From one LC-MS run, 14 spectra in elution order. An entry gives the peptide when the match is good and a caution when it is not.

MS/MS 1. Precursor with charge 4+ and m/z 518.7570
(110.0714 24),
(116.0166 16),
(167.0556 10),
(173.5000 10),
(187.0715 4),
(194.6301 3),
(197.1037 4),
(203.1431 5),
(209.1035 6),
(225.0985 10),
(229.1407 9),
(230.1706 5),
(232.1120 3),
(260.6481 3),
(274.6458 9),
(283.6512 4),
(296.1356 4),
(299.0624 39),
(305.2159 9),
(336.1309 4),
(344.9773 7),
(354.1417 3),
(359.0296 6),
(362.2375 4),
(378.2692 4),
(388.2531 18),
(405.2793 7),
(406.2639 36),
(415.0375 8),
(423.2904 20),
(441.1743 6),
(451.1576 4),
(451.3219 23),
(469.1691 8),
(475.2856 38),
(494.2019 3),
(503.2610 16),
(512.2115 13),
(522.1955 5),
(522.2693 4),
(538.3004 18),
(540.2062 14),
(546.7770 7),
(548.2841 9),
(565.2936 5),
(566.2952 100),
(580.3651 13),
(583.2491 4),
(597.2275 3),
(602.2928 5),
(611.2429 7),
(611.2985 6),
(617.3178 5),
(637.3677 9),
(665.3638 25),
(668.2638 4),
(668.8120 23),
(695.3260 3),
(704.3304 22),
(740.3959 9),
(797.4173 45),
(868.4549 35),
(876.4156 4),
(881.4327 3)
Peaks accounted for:
110.0714  imm. H
187.0715  internal AD
197.1037  internal SH-CO
209.1035  internal HA
225.0985  internal SH
296.1356  internal SHA
305.2159  cleaved tag
336.1309  internal ESH-H2O
354.1417  internal ESH
378.2692  a1
406.2639  b1
451.3219  y1
469.1691  internal DESH
503.2610  y6(2+)
538.3004  a2
546.7770  y7(2+)
548.2841  b2-H2O
566.2952  b2
580.3651  y2
602.2928  y8-H2O(2+)
611.2985  y8(2+)
637.3677  a3
665.3638  b3
668.8120  y9(2+)
695.3260  y10-H2O(2+)
704.3304  y10(2+)
740.3959  y3
797.4173  y4
868.4549  y5
What it could be:
  (+304.21)-TC(+57.02)VADESHAGC(+57.02)EK(+304.21) | firm
Modifications: a TMTpro tag on the N-terminus, carbamidomethylation on C2, carbamidomethylation on C11 and a TMTpro tag on K13
Intensity explained: 61%
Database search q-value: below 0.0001

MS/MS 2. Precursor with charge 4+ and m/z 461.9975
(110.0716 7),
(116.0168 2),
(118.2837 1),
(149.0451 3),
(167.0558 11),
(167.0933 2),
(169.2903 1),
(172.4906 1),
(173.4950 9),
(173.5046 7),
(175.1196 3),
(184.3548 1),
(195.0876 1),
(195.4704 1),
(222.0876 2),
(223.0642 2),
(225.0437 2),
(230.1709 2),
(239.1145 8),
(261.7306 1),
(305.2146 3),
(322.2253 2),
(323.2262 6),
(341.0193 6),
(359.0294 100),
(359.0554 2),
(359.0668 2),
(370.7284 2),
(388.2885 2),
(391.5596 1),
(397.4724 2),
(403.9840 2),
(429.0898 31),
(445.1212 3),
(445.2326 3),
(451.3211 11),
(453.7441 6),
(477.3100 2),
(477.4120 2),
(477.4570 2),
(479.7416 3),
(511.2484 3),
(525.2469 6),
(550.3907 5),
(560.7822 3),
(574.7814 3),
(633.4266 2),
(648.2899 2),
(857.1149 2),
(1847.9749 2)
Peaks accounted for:
110.0716  imm. H
305.2146  cleaved tag
445.2326  b5(2+)
451.3211  y1
525.2469  b6(2+)
550.3907  y2
574.7814  b7(2+)
633.4266  y3-CH4SO
What it could be:
  (+304.21)-THVSC(+57.02)C(+57.02)VM(+15.99)VK(+304.21) | good
Modifications: a TMTpro tag on the N-terminus, carbamidomethylation on C5, carbamidomethylation on C6, oxidation on M8 and a TMTpro tag on K10
Intensity explained: 13%
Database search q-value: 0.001

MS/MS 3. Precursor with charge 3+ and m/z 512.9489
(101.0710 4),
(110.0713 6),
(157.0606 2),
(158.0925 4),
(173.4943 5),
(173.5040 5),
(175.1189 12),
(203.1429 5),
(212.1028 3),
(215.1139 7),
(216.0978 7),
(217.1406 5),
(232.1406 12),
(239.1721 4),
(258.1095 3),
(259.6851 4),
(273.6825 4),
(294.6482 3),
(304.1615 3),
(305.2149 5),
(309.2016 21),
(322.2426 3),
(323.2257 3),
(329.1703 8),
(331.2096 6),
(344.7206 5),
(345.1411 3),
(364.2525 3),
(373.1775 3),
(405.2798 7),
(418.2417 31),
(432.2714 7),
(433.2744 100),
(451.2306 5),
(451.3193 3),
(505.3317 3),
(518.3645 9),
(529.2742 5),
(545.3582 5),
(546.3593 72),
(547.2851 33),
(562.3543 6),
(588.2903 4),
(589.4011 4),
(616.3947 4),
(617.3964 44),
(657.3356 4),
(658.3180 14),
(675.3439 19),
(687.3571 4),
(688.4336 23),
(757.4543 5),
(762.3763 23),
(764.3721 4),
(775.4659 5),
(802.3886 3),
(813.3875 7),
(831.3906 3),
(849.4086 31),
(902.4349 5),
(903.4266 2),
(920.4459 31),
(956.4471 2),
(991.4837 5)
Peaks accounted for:
101.0710  imm. Q
158.0925  y1-NH3
175.1189  y1
215.1139  y2-NH3
216.0978  internal SQ
232.1406  y2
258.1095  internal QE
305.2149  cleaved tag
329.1703  y6-H2O(2+)
331.2096  y3
345.1411  internal SQE
373.1775  y7-NH3(2+)
405.2798  a1
418.2417  y4
433.2744  b1
518.3645  a2
529.2742  y5-H2O
546.3593  b2
547.2851  y5
589.4011  a3
617.3964  b3
657.3356  y6-H2O
658.3180  y6-NH3
675.3439  y6
688.4336  b4
757.4543  b5-H2O
762.3763  y7
775.4659  b5
831.3906  y8-H2O
849.4086  y8
902.4349  y9-H2O
903.4266  y9-NH3
920.4459  y9
991.4837  y10
What it could be:
  (+304.21)-QIAASSQESVGR | firm
Modifications: a TMTpro tag on the N-terminus
Intensity explained: 79%
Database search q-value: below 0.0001

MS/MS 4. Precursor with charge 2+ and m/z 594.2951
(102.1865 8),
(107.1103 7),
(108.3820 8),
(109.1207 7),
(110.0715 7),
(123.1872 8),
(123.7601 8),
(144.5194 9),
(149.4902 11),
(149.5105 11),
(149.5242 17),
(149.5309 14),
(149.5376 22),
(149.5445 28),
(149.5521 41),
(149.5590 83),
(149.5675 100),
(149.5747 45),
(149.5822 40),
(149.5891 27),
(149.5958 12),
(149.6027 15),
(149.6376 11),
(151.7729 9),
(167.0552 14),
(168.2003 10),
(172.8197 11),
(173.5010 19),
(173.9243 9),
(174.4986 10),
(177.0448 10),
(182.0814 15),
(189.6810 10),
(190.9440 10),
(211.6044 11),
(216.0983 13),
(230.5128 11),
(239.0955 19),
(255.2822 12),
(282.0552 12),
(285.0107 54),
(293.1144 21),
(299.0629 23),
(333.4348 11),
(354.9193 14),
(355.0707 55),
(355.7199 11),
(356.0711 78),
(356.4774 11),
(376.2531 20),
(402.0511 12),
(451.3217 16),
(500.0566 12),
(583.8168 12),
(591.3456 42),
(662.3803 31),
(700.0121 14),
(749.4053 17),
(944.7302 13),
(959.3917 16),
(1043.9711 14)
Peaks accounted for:
182.0814  y1
293.1144  y2-H2O
376.2531  b1
591.3456  b3
662.3803  b4
749.4053  b5
What it could be:
  (+304.21)-ASQASQEY | good
Modifications: a TMTpro tag on the N-terminus
Intensity explained: 12%
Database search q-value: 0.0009

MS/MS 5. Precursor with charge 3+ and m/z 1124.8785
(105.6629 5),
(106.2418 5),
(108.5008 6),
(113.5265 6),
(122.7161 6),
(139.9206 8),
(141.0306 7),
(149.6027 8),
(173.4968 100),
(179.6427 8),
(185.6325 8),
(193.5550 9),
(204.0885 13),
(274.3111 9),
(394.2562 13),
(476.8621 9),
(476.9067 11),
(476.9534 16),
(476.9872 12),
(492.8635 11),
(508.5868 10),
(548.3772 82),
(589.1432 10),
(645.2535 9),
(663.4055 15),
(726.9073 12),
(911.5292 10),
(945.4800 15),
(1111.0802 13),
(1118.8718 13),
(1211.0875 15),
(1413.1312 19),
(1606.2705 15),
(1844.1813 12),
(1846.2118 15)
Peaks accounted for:
548.3772  y2
663.4055  y3
945.4800  b13(2+)
1211.0875  b18(2+)
1413.1312  b21(2+)
What it could be:
  (+304.21)-ELENRPQENTC(+57.02)ITETTEAC(+57.02)EDPK(+304.21) | tentative

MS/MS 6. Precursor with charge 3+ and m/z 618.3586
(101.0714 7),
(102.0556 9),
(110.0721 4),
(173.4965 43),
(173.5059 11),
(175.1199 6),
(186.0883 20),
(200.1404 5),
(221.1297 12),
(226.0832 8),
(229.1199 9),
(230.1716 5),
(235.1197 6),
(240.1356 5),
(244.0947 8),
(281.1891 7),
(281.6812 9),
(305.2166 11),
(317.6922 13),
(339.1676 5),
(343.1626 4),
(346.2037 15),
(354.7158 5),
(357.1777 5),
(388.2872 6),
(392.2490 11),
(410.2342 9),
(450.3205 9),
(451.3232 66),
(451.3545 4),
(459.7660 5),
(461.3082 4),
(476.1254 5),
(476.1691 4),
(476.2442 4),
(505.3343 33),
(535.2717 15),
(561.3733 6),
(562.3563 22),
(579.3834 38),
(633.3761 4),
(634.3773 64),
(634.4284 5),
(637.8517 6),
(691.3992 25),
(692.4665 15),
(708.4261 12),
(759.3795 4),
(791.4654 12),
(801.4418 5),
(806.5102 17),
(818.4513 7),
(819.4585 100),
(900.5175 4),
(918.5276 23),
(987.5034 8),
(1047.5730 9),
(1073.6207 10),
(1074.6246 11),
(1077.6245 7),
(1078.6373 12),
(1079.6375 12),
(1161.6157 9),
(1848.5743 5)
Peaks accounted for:
101.0714  imm. Q
102.0556  imm. E
186.0883  internal GQ
226.0832  internal EN-H2O
229.1199  internal VE
244.0947  internal EN
281.6812  y2-NH3(2+)
305.2166  cleaved tag
339.1676  internal QVE-H2O
343.1626  internal VEN
357.1777  internal QVE
392.2490  b1
451.3232  y1
459.7660  y5-NH3(2+)
505.3343  b2
561.3733  y2-H2O
562.3563  y2-NH3
579.3834  y2
634.3773  b3
691.3992  b4
692.4665  y3
791.4654  a5
801.4418  b5-H2O
806.5102  y4
819.4585  b5
900.5175  b6-H2O
918.5276  b6
1047.5730  b7
1161.6157  b8
What it could be:
  (+304.21)-SLEGQVENLQK(+304.21) | firm
Modifications: a TMTpro tag on the N-terminus and a TMTpro tag on K11
Intensity explained: 65%
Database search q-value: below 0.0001

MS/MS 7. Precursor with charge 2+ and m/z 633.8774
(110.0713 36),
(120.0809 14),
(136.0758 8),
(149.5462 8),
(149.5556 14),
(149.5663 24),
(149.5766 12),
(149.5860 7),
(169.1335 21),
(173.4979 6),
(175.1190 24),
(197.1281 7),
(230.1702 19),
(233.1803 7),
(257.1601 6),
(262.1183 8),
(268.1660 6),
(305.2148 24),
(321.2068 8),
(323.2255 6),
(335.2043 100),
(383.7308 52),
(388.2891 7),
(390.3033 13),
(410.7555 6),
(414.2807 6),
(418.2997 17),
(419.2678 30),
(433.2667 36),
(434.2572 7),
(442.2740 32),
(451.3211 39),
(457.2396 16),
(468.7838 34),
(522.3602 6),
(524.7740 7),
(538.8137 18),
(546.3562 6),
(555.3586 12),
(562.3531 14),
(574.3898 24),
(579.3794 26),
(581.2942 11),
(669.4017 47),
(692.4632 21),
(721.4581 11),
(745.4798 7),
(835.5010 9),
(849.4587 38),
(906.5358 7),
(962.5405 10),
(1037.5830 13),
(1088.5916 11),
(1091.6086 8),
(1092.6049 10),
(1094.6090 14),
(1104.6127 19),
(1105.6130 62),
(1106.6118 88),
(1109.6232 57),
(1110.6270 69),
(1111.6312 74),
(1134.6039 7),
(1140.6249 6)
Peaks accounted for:
120.0809  imm. F
175.1190  y1
257.1601  y2-NH3
305.2148  cleaved tag
390.3033  a1
418.2997  b1
574.3898  b3
721.4581  b4
835.5010  b5
849.4587  y8
906.5358  b6
What it could be:
  (+304.21)-IGVFNASVR | good
Modifications: a TMTpro tag on the N-terminus
Intensity explained: 14%
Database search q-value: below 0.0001

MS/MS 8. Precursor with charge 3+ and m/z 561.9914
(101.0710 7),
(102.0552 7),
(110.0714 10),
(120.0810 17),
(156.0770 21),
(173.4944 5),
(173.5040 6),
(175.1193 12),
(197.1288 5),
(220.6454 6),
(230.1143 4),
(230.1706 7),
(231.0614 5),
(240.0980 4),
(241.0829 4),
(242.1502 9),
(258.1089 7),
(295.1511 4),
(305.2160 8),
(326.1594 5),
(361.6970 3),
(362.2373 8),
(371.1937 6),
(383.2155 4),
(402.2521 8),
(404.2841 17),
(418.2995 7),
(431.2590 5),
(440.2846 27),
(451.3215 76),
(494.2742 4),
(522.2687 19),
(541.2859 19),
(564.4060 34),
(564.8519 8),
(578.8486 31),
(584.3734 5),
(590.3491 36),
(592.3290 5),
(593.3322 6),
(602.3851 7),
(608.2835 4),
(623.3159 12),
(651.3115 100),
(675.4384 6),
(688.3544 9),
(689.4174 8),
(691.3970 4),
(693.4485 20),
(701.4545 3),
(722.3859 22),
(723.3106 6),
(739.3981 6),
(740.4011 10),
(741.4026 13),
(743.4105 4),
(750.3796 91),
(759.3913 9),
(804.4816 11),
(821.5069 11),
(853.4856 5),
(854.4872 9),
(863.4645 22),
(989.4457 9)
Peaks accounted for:
101.0710  imm. Q
102.0552  imm. E
230.1143  internal QE-CO
240.0980  internal QE-H2O
242.1502  internal IQ
258.1089  internal QE
305.2160  cleaved tag
362.2373  b1
371.1937  internal IQE
402.2521  y4-H2O(2+)
451.3215  y1
494.2742  a2
522.2687  b2
564.4060  y2
623.3159  a3
651.3115  b3
675.4384  y3-H2O
693.4485  y3
722.3859  a4
750.3796  b4
804.4816  y4-NH3
821.5069  y4
863.4645  b5
What it could be:
  (+304.21)-GC(+57.02)EVIQEIK(+304.21) | firm
Modifications: a TMTpro tag on the N-terminus, carbamidomethylation on C2 and a TMTpro tag on K9
Intensity explained: 56%
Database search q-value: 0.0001

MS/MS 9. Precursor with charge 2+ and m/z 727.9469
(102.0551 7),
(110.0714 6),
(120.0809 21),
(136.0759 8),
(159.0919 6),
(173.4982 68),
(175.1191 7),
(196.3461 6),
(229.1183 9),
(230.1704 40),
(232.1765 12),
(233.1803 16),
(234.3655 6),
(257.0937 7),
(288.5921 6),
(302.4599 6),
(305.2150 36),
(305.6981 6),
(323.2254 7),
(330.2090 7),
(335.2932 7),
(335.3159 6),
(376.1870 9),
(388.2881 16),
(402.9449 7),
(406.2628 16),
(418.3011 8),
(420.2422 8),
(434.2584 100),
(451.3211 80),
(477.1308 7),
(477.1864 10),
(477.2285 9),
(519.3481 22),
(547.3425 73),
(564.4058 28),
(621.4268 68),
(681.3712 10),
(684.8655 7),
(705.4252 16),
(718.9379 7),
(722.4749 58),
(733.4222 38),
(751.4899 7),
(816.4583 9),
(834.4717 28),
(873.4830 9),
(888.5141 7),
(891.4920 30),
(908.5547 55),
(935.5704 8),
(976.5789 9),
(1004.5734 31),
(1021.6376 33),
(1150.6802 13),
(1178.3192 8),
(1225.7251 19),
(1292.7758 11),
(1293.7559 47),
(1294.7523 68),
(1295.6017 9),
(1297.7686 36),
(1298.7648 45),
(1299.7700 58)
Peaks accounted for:
102.0551  imm. E
159.0919  imm. W
305.2150  cleaved tag
406.2628  a1
434.2584  b1
451.3211  y1
519.3481  a2
547.3425  b2
564.4058  y2
621.4268  y3
705.4252  a3
718.9379  p-H2O(2+)
722.4749  y4
733.4222  b3
816.4583  b4-H2O
834.4717  b4
873.4830  b5-H2O
891.4920  b5
908.5547  y5
976.5789  a6
1004.5734  b6
1021.6376  y6
What it could be:
  (+304.21)-EIWTGLK(+304.21) | good
Modifications: a TMTpro tag on the N-terminus and a TMTpro tag on K7
Intensity explained: 53%
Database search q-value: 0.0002

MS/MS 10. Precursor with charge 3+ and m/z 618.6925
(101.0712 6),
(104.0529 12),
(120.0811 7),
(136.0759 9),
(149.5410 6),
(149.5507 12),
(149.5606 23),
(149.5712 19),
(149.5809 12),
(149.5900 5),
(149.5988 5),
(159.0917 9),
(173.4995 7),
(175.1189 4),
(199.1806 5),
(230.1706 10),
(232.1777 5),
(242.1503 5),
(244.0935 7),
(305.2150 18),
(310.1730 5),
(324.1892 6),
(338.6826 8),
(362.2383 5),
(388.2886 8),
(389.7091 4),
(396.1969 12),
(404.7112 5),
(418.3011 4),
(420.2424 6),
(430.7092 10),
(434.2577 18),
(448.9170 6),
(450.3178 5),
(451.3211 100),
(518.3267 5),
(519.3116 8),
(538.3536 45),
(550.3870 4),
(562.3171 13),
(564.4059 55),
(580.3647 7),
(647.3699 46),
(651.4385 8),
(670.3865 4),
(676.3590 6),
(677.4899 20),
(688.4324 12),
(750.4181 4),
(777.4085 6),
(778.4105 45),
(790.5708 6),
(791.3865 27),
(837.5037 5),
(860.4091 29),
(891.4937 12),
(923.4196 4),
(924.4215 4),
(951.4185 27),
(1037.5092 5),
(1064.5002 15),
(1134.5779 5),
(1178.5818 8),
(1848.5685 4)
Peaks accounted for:
101.0712  imm. Q
305.2150  cleaved tag
434.2577  b1
451.3211  y1
562.3171  b2
564.4059  y2
676.3590  b4
677.4899  y3
790.5708  y4
791.3865  b5
923.4196  a6
924.4215  a6 isotope
951.4185  b6
1064.5002  b7
What it could be:
  (+304.21)-EQGGDC(+57.02)LLLLK(+304.21) | firm
Modifications: a TMTpro tag on the N-terminus, carbamidomethylation on C6 and a TMTpro tag on K11
Intensity explained: 39%
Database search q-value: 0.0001
Likely co-fragmented peptide: (+304.21)-DVQMLQDAISK(+304.21), 3+, precursor 619.35. Ions: b2 519.3116, y2 538.3536, b3 647.3699, y3 651.4385, b4 778.4105, y5 837.5037, b5 891.4937, b7 1134.5779

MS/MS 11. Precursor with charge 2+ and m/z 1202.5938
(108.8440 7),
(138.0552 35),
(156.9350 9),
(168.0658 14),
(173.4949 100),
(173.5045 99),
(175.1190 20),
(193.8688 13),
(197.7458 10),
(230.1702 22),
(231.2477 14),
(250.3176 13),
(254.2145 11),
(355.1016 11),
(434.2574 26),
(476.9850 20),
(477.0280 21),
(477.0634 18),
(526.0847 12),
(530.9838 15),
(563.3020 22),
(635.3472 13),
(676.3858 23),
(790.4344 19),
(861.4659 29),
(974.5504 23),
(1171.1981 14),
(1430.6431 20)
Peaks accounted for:
175.1190  y1
434.2574  b1
563.3020  b2
676.3858  b3
790.4344  b4
861.4659  b5
974.5504  b6
1430.6431  y12
What it could be:
  (+304.21)-EELNAISGPNEFAEFYNR | good
Modifications: a TMTpro tag on the N-terminus
Intensity explained: 28%
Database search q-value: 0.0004

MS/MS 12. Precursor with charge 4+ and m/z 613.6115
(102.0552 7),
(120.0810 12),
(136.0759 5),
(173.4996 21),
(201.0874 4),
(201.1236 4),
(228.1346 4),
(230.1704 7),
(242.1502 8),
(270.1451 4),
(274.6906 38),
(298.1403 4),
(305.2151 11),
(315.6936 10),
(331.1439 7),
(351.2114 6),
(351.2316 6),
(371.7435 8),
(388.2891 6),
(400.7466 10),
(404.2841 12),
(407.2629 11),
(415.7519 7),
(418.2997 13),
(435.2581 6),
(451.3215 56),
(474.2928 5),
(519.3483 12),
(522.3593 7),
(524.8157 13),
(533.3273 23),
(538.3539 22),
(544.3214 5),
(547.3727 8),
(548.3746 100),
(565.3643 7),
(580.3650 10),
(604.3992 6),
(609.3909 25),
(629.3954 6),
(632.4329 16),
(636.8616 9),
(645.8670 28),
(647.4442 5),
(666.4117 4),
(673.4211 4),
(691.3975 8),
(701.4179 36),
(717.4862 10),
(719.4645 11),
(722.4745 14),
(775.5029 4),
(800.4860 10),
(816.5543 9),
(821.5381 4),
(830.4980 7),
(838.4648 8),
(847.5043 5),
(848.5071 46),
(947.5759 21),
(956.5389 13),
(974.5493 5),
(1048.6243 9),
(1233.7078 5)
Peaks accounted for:
102.0552  imm. E
201.1236  internal LS
228.1346  internal GAV
242.1502  internal IGA
274.6906  y2(2+)
305.2151  cleaved tag
331.1439  internal GLC(+57.02)
351.2316  y4-NH3(2+)
418.2997  b1
451.3215  y1
519.3483  b2
524.8157  y7(2+)
548.3746  y2
632.4329  b3
647.4442  y3
719.4645  b4
775.5029  y5
830.4980  b5-H2O
848.5071  b5
947.5759  b6
1048.6243  b7
1233.7078  b9
What it could be:
  (+304.21)-LTLSEVTGQGLC(+57.02)IGAVPK(+304.21) | firm
Modifications: a TMTpro tag on the N-terminus, carbamidomethylation on C12 and a TMTpro tag on K18
Intensity explained: 49%
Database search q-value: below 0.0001

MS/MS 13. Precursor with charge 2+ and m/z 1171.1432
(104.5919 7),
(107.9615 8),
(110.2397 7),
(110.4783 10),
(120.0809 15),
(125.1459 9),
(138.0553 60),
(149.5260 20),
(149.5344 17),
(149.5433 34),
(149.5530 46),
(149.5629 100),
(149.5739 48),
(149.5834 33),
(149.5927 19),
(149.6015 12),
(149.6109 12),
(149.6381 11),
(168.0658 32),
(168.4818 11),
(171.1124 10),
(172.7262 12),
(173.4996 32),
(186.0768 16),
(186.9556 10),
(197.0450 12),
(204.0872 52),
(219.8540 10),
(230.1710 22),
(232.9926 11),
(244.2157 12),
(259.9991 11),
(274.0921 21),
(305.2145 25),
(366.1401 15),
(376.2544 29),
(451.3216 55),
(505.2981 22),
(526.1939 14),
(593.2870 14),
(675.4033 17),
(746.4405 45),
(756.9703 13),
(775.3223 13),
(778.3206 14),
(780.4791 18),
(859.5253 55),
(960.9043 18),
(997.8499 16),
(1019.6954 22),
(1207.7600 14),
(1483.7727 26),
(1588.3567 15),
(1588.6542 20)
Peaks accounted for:
120.0809  imm. F
305.2145  cleaved tag
376.2544  b1
451.3216  y1
505.2981  b2
675.4033  b4
746.4405  b5
780.4791  y4
859.5253  b6
What it could be:
  (+304.21)-AELGALPDDFIDSLEK(+304.21) | good
Modifications: a TMTpro tag on the N-terminus and a TMTpro tag on K16
Intensity explained: 23%
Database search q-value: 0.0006

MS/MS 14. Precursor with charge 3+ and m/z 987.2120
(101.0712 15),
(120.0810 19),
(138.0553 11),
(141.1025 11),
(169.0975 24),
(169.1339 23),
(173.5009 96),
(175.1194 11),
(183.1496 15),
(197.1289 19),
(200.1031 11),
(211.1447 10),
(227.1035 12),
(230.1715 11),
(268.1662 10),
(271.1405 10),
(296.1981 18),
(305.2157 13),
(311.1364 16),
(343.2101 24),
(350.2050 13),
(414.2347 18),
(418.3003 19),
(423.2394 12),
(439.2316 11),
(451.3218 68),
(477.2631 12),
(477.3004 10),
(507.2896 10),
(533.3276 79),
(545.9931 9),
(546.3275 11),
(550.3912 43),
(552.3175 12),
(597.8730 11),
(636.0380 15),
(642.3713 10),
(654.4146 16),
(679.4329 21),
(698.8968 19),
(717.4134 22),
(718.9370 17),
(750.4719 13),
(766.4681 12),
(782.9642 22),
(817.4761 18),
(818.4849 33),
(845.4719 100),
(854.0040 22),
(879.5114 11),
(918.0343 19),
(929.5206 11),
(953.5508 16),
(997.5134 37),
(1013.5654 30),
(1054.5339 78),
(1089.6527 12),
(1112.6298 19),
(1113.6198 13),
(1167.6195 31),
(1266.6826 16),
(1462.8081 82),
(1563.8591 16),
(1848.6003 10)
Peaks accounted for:
101.0712  imm. Q
141.1025  internal PA-CO
169.0975  internal PA
169.1339  internal PV-CO
175.1194  y1
197.1289  internal PV
227.1035  internal PE
268.1662  internal PAV
271.1405  internal VGN
296.1981  internal PVV
305.2157  cleaved tag
343.2101  y3
418.3003  b1
439.2316  internal PAVGN
533.3276  b2
552.3175  internal PAVGNL
642.3713  y5
717.4134  b4
817.4761  a5
845.4719  b5
997.5134  y8
1013.5654  b7
1054.5339  y9
1112.6298  b8
1167.6195  y10
1266.6826  y11
1462.8081  y13
1563.8591  y14
What it could be:
  (+304.21)-LDPSQPAVGNLTPVVLGPEELWPAR | firm
Modifications: a TMTpro tag on the N-terminus
Intensity explained: 53%
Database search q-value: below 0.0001

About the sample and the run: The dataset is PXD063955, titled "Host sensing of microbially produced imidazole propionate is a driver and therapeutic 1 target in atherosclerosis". Sample origin: Mus musculus. Proteins were subjected to digestion with trypsin. Fragmentation by HCD; spectra measured on Orbitrap Fusion.